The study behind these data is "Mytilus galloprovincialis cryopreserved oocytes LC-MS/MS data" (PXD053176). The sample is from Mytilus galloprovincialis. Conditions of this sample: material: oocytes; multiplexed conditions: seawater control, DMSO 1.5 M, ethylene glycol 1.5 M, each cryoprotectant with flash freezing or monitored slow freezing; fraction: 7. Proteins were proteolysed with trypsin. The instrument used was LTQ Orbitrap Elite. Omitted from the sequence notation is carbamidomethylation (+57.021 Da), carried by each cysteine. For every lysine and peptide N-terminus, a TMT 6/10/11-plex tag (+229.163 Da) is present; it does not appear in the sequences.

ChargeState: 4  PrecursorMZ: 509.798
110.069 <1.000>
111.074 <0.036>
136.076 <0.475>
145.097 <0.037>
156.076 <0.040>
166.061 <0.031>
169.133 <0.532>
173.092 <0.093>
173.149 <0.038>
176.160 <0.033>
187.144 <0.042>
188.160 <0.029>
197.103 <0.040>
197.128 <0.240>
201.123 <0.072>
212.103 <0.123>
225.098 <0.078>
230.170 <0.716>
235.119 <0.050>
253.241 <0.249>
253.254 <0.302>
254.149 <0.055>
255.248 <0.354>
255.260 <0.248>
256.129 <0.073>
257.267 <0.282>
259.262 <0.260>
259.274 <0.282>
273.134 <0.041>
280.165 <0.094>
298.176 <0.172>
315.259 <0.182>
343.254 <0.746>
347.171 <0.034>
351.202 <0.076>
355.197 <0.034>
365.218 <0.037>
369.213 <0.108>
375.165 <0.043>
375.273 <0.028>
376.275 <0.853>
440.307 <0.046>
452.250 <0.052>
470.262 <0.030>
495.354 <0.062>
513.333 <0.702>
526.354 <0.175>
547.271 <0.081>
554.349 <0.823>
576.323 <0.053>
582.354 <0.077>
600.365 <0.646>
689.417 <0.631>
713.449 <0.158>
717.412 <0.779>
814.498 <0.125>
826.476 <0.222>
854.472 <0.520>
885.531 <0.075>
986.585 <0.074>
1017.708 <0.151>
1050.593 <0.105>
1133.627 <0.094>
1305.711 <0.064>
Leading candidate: LPNYHPVTATLSHK (prob. 0.99)
Molecular formula: C88[13C]8H152N22[15N]2O24
Explained intensity: 72%
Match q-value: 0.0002
Source protein: Vitellinogen open beta-sheet domain-containing protein (MGAL_10B011716, A0A8B6HL13)
Position in protein: 1384-1397
Neutral mass: 2035.163 Da
Order not shown by the fragments: P6-V7
Annotation:
| m/z | ion |
|---|---|
| 376.275 | y1+ |
| 513.333 | y2+ |
| 600.365 | y3+ |
| 713.449 | y4+ |
| 814.498 | y5+ |
| 885.531 | y6+ |
| 986.585 | y7+ |
| 343.254 | b1+ |
| 440.307 | b2+ |
| 554.349 | b3+ |
| 717.412 | b4+ |
| 854.472 | b5+ |
| 1050.593 | b7+ |
| 576.323 | b8++ |
| 582.354 | y3-H2O+ |
| 1133.627 | b8-H2O+ |
| 1305.711 | b10-H2O+ |
| 315.259 | a1+ |
| 526.354 | a3+ |
| 689.417 | a4+ |
| 826.476 | a5+ |
| 145.097 | int(TA-CO) |
| 169.133 | int(PV-CO) |
| 173.092 | int(TA) |
| 197.103 | int(SH-CO) |
| 197.128 | int(PV) |
| 201.123 | int(VT) |
| 212.103 | int(PN) |
| 225.098 | int(SH) |
| 235.119 | int(HP) |
| 280.165 | int(PVT-H2O) |
| 298.176 | int(PVT) |
| 369.213 | int(PVTA) |
| 375.165 | int(PNY) |
| 470.262 | int(PVTAT) |
| 136.076 | Y immonium |
| 230.170 | intact tag |